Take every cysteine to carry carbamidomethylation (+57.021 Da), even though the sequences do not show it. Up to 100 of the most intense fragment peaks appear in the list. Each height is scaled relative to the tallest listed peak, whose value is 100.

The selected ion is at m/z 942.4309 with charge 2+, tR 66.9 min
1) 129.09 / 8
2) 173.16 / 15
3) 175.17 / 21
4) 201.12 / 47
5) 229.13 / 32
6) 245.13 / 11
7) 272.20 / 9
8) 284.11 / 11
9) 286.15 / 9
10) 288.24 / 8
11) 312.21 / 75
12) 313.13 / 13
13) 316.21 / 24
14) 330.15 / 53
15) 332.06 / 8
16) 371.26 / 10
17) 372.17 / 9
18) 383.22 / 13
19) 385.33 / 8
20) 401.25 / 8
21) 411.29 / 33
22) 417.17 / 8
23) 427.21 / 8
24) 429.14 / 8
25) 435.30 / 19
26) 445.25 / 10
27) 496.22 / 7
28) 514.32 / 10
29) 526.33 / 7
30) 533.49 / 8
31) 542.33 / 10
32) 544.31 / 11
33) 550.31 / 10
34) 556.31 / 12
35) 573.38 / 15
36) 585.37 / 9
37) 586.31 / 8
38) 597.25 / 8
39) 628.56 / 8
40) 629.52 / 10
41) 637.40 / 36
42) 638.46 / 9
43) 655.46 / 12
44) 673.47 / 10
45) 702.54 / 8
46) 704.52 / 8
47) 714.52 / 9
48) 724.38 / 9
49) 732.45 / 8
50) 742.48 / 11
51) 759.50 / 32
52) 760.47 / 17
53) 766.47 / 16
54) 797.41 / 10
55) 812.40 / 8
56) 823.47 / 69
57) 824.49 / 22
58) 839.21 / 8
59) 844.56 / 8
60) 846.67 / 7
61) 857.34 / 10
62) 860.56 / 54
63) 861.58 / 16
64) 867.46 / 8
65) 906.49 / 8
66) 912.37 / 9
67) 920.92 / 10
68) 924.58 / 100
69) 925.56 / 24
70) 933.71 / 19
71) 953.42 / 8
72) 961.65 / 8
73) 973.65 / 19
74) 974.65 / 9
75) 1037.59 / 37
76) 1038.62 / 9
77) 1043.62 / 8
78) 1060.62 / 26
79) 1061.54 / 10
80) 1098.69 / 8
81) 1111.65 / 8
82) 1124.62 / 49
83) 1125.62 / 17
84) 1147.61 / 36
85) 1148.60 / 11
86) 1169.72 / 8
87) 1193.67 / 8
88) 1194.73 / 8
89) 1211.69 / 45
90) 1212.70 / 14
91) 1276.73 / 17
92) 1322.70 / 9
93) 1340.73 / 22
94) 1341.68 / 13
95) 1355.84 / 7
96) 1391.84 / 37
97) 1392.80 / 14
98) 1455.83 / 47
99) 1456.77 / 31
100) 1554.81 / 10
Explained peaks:
m/z 175.17: y1
m/z 201.12: a2
m/z 229.13: b2
m/z 288.24: y2
m/z 312.21: b3-H2O
m/z 330.15: b3
m/z 401.25: a4
m/z 411.29: b4-H2O
m/z 435.30: y3
m/z 526.33: b5-H2O
m/z 544.31: b5
m/z 550.31: y4
m/z 637.40: y5
m/z 638.46: y5 13C
m/z 655.46: b6-H2O
m/z 673.47: b6
m/z 732.45: a7
m/z 742.48: b7-H2O
m/z 760.47: b7
m/z 766.47: y6
m/z 823.47: y7
m/z 824.49: y7 13C
m/z 906.49: y8-H2O
m/z 924.58: y8
m/z 925.56: y8 13C
m/z 933.71: parent-H2O++
m/z 1037.59: y9
m/z 1038.62: y9 13C
m/z 1043.62: b10-H2O
m/z 1124.62: y10
m/z 1125.62: y10 13C
m/z 1193.67: y11-H2O
m/z 1194.73: y11-H2O 13C
m/z 1211.69: y11
m/z 1212.70: y11 13C
m/z 1322.70: y12-H2O
m/z 1340.73: y12
m/z 1341.68: y12 13C
m/z 1455.83: y13
m/z 1456.77: y13 13C
m/z 1554.81: y14
Hits:
- DLTVDESSLTGESDM(ox)IR [99%]
Error: +0.3 ppm
Share of listed intensity explained: 58%
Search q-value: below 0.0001
From protein: P-type Cu(+) transporter (PMCAA1, A0A125YSP6)
Protein positions: 679-695
Organism: Toxoplasma gondii
Measured neutral mass: 1882.847 Da
Stretches of unproven order: D1-L2

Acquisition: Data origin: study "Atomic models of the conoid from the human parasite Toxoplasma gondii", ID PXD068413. This sample is of Toxoplasma gondii origin. Proteins were proteolysed with trypsin. Measured on Orbitrap Eclipse. Low-resolution MS/MS; allow 0.5 m/z on fragment masses.